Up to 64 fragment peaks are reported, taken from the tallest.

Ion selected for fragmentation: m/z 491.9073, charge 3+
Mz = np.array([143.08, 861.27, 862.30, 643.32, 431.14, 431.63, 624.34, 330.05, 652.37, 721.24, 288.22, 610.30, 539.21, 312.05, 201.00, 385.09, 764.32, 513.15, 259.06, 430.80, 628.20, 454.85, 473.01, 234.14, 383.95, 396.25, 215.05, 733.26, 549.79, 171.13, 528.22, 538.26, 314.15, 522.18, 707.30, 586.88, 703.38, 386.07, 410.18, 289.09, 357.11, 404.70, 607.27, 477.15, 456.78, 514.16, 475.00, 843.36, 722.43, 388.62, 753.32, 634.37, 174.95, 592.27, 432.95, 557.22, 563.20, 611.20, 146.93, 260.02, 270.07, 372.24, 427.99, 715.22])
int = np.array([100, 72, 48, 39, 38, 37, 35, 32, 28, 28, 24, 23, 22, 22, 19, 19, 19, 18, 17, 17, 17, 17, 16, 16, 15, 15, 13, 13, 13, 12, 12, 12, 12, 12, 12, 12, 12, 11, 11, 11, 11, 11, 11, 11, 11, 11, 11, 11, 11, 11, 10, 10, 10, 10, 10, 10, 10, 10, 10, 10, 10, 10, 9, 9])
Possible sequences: {"GIEEAIPGDDKDSK": "99%"}
Calculated mass: 1472.6995 Da
Precursor error: +0.4 ppm
Matched intensity: 36%
Bonds covered: 9 of 13
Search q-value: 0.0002
From protein: Uncharacterized protein (Tery_1809, Q114K8)
Stretches of unproven order: G1-I2, E3-I6
Peaks accounted for:
| m/z | ion |
|---|---|
| 143.08 | a(2) |
| 861.27 | y(8) |
| 862.30 | y(8)+i |
| 643.32 | y(12)-H2O^2 |
| 431.14 | y(8)^2 |
| 652.37 | y(12)^2 |
| 764.32 | y(7) |
| 234.14 | y(2) |
| 171.13 | b(2) |
| 707.30 | y(6) |
| 477.15 | y(4) |
| 592.27 | y(5) |
| 563.20 | b(11)^2 |
| 146.93 | y(1) |

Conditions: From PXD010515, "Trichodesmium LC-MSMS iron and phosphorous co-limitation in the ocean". The biological source of the sample is Trichodesmium erythraeum IMS101. Experimental condition: strain: IMS101. Proteins were cut into peptides with trypsin. Run on Orbitrap Fusion. Fragment masses are of low resolution, good to about 0.5 m/z.